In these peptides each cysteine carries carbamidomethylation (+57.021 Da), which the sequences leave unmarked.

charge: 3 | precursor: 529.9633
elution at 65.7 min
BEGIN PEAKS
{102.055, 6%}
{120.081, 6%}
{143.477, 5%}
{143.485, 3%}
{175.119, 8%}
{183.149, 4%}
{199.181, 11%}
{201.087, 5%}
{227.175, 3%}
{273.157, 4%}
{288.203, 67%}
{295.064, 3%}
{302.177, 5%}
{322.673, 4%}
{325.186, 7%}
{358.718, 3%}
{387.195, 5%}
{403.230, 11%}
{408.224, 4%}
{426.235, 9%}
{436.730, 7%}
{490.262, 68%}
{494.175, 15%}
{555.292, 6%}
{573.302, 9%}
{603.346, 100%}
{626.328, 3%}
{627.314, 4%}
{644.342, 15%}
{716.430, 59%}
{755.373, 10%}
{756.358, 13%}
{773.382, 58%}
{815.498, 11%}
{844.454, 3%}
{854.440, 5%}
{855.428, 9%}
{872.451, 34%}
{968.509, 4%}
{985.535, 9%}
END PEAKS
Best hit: PINTFAEVLISDLR (0.99)
Precursor error: +0.8 ppm
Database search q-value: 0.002
Species: Caenorhabditis elegans
Peptide ends: one end was not made by the enzyme
Identified fragments: {"175.119": "y1", "288.203": "y2", "403.230": "y3", "490.262": "y4", "603.346": "y5", "302.177": "y5++", "716.430": "y6", "358.718": "y6++", "815.498": "y7", "325.186": "b3", "426.235": "b4", "573.302": "b5", "644.342": "b6", "773.382": "b7", "872.451": "b8", "985.535": "b9", "408.224": "b4-H2O", "555.292": "b5-H2O", "626.328": "b6-H2O", "627.314": "b6-NH3", "755.373": "b7-H2O", "756.358": "b7-NH3", "854.440": "b8-H2O", "855.428": "b8-NH3", "968.509": "b9-NH3", "183.149": "a2", "844.454": "a8", "199.181": "LI-CO internal", "201.087": "AE internal", "227.175": "LI internal", "102.055": "imm. E", "120.081": "imm. F"}

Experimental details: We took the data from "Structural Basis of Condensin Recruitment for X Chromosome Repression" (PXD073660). Taxon: Caenorhabditis elegans. The sample: treatment: BS3 cross-linking; dose: 0.5 mM BS3; extract: in-gel trypsin digest of cross-linked bands. enzyme=trypsin. Mass spectrometer: Orbitrap Ascend.